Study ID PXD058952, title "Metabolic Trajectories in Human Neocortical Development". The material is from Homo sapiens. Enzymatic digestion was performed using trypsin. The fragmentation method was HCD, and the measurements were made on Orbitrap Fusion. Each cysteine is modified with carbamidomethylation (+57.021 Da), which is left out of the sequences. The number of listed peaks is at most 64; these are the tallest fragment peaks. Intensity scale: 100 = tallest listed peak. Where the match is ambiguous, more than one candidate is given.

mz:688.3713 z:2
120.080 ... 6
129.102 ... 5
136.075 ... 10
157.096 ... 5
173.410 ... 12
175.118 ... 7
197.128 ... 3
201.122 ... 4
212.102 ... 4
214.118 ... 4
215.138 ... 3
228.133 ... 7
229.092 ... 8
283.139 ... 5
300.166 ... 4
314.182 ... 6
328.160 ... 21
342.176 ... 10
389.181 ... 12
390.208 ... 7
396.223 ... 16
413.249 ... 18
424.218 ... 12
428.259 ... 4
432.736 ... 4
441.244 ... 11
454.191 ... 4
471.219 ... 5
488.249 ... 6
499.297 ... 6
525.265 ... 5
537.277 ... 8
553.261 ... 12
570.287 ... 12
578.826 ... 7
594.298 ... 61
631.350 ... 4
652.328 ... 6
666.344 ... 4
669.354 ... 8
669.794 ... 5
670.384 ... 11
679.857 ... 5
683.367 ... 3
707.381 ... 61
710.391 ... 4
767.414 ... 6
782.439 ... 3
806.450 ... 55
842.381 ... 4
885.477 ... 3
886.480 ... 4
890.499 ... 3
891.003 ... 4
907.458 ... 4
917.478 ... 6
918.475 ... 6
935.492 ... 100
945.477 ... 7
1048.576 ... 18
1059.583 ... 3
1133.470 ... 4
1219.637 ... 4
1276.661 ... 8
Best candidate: VGGNIEVLGFNTR
P(correct): 99%
Competing matches: nothing close
Monoisotopic mass: 1374.7256 Da
Error: +1.8 ppm
Explained intensity: 73%
Bonds covered: 11 of 12
Protein: Chromodomain-helicase-DNA-binding protein 3 (CHD3, Q12873)
Protein positions: 1403-1415
Taxon: Homo sapiens
Precursor neutral mass: 1374.728 Da
Order not fixed by the main ion series: N11-T12
Fragment assignments: [(175.118, "y1 +R"), (390.208, "y3 +NT"), (537.277, "y4 +F"), (594.298, "y5 +G"), (707.381, "y6 +L"), (806.450, "y7 +V"), (935.492, "y8 +E"), (1048.576, "y9 +I"), (1219.637, "y11 +GN"), (1276.661, "y12 +G"), (157.096, "b2 +VG"), (214.118, "b3 +G"), (328.160, "b4 +N"), (441.244, "b5 +I"), (570.287, "b6 +E"), (669.354, "b7 +V"), (782.439, "b8 +L"), (917.478, "y8-18"), (424.218, "b5-17"), (553.261, "b6-17"), (652.328, "b7-17"), (129.102, "a2"), (300.166, "a4"), (413.249, "a5"), (679.857, "precursor-17^2"), (228.133, "int(NI)"), (229.092, "int(GGN)"), (342.176, "int(GGNI)"), (120.080, "F immonium"), (918.475, "y8-18 M+1")]